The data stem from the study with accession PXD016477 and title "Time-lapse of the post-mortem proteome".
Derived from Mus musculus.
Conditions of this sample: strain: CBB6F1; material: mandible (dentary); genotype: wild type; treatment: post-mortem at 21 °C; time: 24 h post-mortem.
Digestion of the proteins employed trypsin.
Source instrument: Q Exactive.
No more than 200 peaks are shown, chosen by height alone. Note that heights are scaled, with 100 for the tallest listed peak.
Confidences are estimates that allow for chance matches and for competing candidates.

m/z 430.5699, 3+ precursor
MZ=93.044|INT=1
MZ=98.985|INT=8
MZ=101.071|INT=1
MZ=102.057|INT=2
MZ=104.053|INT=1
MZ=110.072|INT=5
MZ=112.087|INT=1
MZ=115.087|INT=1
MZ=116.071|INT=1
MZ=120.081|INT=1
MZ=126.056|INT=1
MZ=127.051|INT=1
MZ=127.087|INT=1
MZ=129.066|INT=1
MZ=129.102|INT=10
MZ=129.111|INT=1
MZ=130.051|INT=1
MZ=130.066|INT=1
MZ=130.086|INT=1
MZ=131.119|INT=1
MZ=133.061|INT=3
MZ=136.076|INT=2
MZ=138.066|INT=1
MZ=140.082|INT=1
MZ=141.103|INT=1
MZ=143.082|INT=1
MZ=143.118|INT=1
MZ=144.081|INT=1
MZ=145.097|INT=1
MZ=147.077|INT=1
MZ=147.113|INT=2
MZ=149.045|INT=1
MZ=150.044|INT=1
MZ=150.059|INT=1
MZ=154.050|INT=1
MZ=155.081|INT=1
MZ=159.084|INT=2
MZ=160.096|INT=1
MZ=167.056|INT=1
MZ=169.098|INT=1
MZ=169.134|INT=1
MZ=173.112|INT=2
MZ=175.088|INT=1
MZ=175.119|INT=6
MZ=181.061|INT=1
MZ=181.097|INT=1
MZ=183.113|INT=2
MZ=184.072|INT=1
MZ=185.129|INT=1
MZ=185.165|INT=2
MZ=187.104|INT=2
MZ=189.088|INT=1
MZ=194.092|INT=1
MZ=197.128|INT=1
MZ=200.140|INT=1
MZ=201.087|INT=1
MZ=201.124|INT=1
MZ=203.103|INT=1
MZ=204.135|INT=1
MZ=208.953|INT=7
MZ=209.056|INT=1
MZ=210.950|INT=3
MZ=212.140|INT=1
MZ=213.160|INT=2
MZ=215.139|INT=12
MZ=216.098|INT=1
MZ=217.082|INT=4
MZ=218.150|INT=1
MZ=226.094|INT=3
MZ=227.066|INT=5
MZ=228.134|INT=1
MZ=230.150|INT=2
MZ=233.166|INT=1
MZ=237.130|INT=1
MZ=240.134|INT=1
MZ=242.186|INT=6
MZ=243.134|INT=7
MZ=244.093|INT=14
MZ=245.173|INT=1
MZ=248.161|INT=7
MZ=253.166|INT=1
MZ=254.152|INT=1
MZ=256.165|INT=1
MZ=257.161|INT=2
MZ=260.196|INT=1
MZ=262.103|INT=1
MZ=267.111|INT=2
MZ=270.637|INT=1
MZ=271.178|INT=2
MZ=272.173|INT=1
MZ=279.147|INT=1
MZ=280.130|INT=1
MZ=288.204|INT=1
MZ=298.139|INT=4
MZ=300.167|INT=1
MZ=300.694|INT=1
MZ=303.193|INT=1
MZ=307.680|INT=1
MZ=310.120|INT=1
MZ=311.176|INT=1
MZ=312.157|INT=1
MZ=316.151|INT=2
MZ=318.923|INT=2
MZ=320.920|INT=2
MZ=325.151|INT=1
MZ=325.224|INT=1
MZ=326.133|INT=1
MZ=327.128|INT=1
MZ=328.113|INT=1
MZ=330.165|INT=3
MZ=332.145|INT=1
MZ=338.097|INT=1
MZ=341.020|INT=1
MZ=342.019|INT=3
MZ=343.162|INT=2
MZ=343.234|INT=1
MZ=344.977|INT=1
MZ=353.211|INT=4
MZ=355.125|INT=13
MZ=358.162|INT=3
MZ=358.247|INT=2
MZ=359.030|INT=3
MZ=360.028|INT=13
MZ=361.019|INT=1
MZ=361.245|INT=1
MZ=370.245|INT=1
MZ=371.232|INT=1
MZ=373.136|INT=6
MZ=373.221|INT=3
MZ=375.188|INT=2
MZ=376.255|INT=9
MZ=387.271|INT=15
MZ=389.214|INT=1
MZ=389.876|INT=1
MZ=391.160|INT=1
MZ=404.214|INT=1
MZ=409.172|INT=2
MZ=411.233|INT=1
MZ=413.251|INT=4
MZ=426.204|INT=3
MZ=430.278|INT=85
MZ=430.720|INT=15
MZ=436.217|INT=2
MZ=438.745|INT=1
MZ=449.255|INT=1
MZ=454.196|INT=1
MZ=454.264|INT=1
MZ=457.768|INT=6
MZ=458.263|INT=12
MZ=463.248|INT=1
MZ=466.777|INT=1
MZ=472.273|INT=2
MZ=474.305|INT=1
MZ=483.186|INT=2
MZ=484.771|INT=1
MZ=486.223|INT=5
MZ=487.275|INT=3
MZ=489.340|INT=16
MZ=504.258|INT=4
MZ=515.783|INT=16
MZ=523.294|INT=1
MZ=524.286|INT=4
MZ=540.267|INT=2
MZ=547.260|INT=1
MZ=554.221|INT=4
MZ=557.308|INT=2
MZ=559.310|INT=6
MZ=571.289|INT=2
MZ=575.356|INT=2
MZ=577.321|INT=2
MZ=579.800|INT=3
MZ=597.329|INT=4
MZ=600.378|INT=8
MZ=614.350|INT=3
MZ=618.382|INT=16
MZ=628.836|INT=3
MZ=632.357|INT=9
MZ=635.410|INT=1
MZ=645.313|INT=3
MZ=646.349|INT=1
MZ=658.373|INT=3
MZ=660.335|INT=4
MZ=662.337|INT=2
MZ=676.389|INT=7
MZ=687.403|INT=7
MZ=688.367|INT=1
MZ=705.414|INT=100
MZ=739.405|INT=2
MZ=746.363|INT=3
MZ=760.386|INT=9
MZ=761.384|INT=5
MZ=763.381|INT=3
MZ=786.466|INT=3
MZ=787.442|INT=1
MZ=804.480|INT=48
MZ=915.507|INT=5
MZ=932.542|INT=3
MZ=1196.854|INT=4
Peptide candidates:
1) LEDQVSELKTK (99%)
Calculated mass: 1288.6874 Da; Mass error: +0.3 ppm; Matched intensity: 47%; Bonds covered: 9 of 10; Protein match: Myosin-1 (Myh1, Q5SX40); Measured neutral mass: 1288.688 Da; Stretches of unproven order: L1-E2
Assigned peaks: y6 705.414; y7 804.480; y4 489.340; y5 618.382; int(DQ) 244.093; int(EDQ-18) 355.125; a2 215.139; y8-17^2 458.263; y1-18 129.102; y3 376.255; b2 243.134; y2 248.161; y6-18 687.403; int(EDQ) 373.136; y8-18^2 457.768; int(LK) 242.186; y8-17 915.507; b4 486.223; y9^2 524.286; int(SE) 217.082; int(VSE-18) 298.139; y6^2 353.211; y7-18 786.466; y10-18^2 579.800; y8 932.542; a3 330.165; b3 358.162; y2-18 230.150; int(VSE) 316.151; y1 147.113; int(DQV) 343.162; int(ELKT) 472.273; y3-18 358.247; int(QV-28) 200.140; imm Q 101.071; y8^2 466.777; y1-17 130.086; int(QV) 228.134; int(SE-28) 189.088; int(DQ-28) 216.098; int(ELK) 371.232; int(LKT) 343.234; int(LKT-18) 325.224; y4^2 245.173; y2-17^2 116.071